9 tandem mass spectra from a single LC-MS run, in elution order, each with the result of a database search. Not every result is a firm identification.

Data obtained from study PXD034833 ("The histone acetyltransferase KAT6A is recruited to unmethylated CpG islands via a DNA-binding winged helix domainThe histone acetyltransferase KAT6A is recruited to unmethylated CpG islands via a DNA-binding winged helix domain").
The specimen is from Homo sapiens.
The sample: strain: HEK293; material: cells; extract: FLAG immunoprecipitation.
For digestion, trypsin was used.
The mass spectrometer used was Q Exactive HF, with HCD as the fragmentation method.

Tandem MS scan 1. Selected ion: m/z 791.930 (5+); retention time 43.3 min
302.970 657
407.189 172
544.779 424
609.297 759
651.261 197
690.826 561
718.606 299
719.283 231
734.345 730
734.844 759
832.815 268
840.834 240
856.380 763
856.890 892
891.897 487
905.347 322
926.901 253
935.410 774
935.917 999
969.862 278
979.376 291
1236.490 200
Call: EYGSQEGKHDYDDSSEEQSAEDSYEASPGSETQRR isolated at M+2 (0.60)
Neutral mass: 3954.614 Da (M+2 peak)
Peak identities: 935.92 (y17^2+i), 935.41 (y17^2), 856.38 (y15^2), 609.30 (y11^2), 734.84 (y13^2+i), 734.35 (y13^2), 690.83 (y12^2), 891.90 (y16^2), 544.78 (y10^2), 905.35 (b16-H2O^2), 969.86 (b17-H2O^2), 926.90 (y17-NH3^2)

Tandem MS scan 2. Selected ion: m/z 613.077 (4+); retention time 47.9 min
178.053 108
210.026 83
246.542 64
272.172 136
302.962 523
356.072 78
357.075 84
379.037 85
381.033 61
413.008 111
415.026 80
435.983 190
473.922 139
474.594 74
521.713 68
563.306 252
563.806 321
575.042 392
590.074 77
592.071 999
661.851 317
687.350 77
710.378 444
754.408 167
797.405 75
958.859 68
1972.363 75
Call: LRELAGNTSSPPLSPGRPSPMQR isolated at M+1 (0.60)
Neutral mass: 2448.279 Da (M+1 peak)
Peak identities: 710.38 (y13^2), 563.81 (b11^2), 661.85 (y12^2), 754.41 (b7), 473.92 (y13^3), 797.41 (y15^2)

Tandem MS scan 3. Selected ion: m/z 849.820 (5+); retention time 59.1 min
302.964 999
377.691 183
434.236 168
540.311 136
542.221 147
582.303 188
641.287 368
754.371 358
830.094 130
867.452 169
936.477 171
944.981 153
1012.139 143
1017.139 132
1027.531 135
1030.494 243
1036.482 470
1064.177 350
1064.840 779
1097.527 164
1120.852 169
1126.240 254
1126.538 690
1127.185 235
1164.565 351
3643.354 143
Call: HSSTEVLLSVTGEQYGRPISGQKEVHGMAQPSQNNYWK isolated at M+2 (0.55)
Neutral mass: 4244.064 Da (M+2 peak)
Peak identities: 1036.48 (y8), 641.29 (b6), 754.37 (b7), 1164.57 (y9), 1064.18 (y28^3), 1030.49 (y27^3), 377.69 (b7^2), 936.48 (b9-H2O), 867.45 (b8), 434.24 (b8^2), 542.22 (b5)

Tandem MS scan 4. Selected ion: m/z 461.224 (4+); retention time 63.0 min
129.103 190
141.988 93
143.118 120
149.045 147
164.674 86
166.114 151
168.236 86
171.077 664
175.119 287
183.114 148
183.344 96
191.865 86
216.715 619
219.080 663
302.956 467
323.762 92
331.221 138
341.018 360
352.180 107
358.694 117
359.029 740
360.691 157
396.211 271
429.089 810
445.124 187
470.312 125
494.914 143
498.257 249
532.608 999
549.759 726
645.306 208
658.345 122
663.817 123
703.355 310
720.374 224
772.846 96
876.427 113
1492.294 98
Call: DMIREVCGFAPYERR (0.99)
From protein: Large ribosomal subunit protein eL36 (RPL36, Q9Y3U8) | Neutral mass: 1840.867 Da | Residues the ladder does not order: D1-M2, G8-F9, P11-E13
Peak identities: 532.61 (y13^3), 549.76 (y9^2), 219.08 (a2), 703.36 (y5-NH3), 175.12 (y1), 396.21 (y6^2), 498.26 (y8^2), 720.37 (y5), 645.31 (b5), 360.69 (y5^2), 166.11 (y2^2), 494.91 (y12^3), 331.22 (y2), 663.82 (y11^2), 352.18 (y5-NH3^2)

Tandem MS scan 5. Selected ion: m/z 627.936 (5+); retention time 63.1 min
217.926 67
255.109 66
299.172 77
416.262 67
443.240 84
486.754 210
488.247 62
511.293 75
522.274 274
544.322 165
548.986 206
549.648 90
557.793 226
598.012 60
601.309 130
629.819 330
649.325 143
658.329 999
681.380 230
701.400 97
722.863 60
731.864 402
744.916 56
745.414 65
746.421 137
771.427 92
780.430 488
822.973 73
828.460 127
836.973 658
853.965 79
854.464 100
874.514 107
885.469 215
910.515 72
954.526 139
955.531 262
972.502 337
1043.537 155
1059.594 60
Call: ATN[Deamidated]AGPLDKILHGSVGYLTPRSGGHLM[Oxidation]NLK isolated at M+1 (0.30); else ATNAGPLDKILHGSVGYLTPRSGGHLM[Oxidation]NLK isolated at M+2 (0.15)
Neutral mass: 3134.644 Da (M+1 peak)
Peak identities (first sequence): 972.50 (y9), 885.47 (y8), 486.75 (y9^2), 828.46 (y7), 771.43 (y6), 443.24 (y8^2)

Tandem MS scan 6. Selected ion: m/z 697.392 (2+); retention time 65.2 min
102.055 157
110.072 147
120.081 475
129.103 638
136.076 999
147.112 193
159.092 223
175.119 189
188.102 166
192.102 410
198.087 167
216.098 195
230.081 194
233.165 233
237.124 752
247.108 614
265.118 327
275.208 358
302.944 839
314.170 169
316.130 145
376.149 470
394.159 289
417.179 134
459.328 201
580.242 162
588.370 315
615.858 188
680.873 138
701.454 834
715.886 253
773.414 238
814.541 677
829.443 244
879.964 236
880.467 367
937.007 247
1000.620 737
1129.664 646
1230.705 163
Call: YTEWILEAIKK (0.99)
From protein: Histone acetyltransferase KAT6A (KAT6A, Q92794) | Neutral mass: 1392.769 Da | Specificity: one end was not made by the enzyme | Residues the ladder does not order: A8-I9
Peak identities: 136.08 (Y immonium), 701.45 (y6), 237.12 (a2), 1000.62 (y8), 814.54 (y7), 1129.66 (y9), 129.10 (y1-H2O), 247.11 (b2-H2O), 376.15 (b3-H2O), 275.21 (y2), 265.12 (b2), 588.37 (y5), 394.16 (b3), 159.09 (W immonium), 459.33 (y4), 147.11 (y1), 615.86 (y10^2), 314.17 (int LEA), 1230.71 (y10), 580.24 (b4), 102.06 (E immonium), 316.13 (int EW), 417.18 (int TEW)

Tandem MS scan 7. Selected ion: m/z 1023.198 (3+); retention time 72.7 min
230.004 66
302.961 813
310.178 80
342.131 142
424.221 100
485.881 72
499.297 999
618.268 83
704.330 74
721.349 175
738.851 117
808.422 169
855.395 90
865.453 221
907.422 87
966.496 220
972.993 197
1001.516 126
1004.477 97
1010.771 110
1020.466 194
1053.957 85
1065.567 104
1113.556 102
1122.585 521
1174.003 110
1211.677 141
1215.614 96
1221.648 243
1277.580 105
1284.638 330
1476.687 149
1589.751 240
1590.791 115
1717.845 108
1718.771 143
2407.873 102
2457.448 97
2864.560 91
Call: DMELFRDIQEQALQKVGVTGPPDPQVR isolated at M+1 (0.90)
From protein: Histone acetyltransferase KAT6A (KAT6A, Q92794) | Neutral mass: 3066.572 Da (M+1 peak) | Residues the ladder does not order: D1-I8, Q9-E10, Q11-A12, P21-D23, P24-R27
Peak identities: 499.30 (y4), 1122.59 (y11), 1284.64 (b23^2), 1221.65 (y12), 1589.75 (b13), 865.45 (y8), 966.50 (y9), 972.99 (b16^2), 1020.47 (b8), 808.42 (y7), 1476.69 (b12), 1001.52 (b17^2), 738.85 (b12^2), 1717.85 (b14), 1277.58 (b10), 1065.57 (y10), 424.22 (y8-H2O^2), 618.27 (b5-H2O)

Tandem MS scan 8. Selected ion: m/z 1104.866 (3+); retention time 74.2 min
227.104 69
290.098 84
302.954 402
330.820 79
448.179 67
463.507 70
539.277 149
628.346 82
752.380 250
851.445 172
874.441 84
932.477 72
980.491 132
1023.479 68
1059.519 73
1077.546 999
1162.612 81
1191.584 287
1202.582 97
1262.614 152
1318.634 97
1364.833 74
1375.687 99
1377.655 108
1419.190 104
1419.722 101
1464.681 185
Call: SDSWSLANLSSTKELDLSDANPEVTMTMLR isolated at M+1 (0.85)
From protein: Rabankyrin-5 (ANKFY1, Q9P2R3) | Neutral mass: 3311.576 Da (M+1 peak) | Residues the ladder does not order: S1-S3, W4-L6, A7-K13, E14-L17, S18-D19, T25-R30
Peak identities: 1077.55 (y9), 1191.58 (y10), 752.38 (y6), 1464.68 (y13), 851.45 (y7), 1262.61 (y11), 539.28 (y9^2), 980.49 (y8), 1377.66 (b13), 1318.63 (y24^2), 290.10 (b3), 1059.52 (y9-H2O), 227.10 (int PE)

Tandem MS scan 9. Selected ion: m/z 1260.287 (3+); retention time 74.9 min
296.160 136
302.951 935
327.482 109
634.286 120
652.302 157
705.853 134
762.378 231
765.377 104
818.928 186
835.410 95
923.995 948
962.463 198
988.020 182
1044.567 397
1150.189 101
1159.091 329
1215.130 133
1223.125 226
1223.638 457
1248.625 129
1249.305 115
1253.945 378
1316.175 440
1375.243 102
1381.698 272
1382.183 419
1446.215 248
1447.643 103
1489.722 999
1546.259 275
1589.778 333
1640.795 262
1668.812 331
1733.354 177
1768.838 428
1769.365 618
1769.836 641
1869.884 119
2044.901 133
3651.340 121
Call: Q[Deamidated]IAEGTSISEMWQNDLQPLLIERYPGSPGSYAAR (0.85); else QIAEGTSISEMWQNDLQPLLIERYPGSPGSYAAR isolated at M+1 (0.05)
From protein: Glutaminyl-peptide cyclotransferase (QPCT, Q16769) | Neutral mass: 3777.839 Da | Residues the ladder does not order: Q1-I2, G5-T6, N14-D15, P18-L19, E22-Y24, P25-R34
Peak identities (first sequence): 1489.72 (y26^2), 924.00 (y17^2), 1316.18 (y23^2), 1768.84 (y32^2), 1044.57 (y19^2), 1589.78 (y28^2), 1668.81 (y30^2), 1159.09 (y21^2), 1546.26 (y27^2), 1381.70 (y24^2), 1446.22 (y25^2), 762.38 (y14^2), 1223.13 (y22^2), 962.46 (y10), 818.93 (y15^2), 988.02 (y18^2), 1733.35 (y31^2), 296.16 (b3-H2O), 705.85 (y13^2)